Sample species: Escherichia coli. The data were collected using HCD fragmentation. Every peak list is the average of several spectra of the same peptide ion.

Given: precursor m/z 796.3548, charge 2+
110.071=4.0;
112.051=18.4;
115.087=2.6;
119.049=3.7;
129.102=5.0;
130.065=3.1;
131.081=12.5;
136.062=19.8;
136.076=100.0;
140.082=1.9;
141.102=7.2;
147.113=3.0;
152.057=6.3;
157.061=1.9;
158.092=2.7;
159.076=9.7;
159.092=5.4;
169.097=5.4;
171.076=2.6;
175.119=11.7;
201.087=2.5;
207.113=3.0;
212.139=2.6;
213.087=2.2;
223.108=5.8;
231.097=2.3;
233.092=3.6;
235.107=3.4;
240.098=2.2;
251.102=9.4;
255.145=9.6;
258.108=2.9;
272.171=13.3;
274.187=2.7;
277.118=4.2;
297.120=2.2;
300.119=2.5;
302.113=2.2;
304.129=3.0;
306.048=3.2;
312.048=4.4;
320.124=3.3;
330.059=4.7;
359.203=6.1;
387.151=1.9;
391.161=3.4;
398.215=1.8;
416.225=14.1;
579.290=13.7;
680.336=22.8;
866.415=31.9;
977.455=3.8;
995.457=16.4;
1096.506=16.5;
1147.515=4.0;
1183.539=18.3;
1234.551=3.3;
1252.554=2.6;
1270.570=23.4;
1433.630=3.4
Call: SAYSSTEWTYGSPR
Confidence: 0.99
Formula: C70H98N18O25
Matched intensity: 74%
Backbone bonds with an ion: 12 of 13
Protein match: Multidrug resistance protein MdtF (mdtF, P37637)
Organism: Escherichia coli
Interpreted peaks: 175.12 = y1; 272.17 = y2; 359.20 = y3; 416.23 = y4; 579.29 = y5; 680.34 = y6; 866.42 = y7; 995.46 = y8; 1096.51 = y9; 1183.54 = y10; 1270.57 = y11; 1433.63 = y12; 159.08 = b2; 158.09 = y1-NH3; 255.15 = y2-NH3; 398.22 = y4-H2O; 977.46 = y8-H2O; 1252.55 = y11-H2O; 304.13 = b3-H2O; 391.16 = b4-H2O; 131.08 = a2; 207.11 = internal AY-CO; 213.09 = internal TE-H2O; 223.11 = internal YS-CO; 231.10 = internal TE; 233.09 = internal YS-H2O; 235.11 = internal AY; 251.10 = internal YS; 136.08 = Imm-Y; 159.09 = Imm-W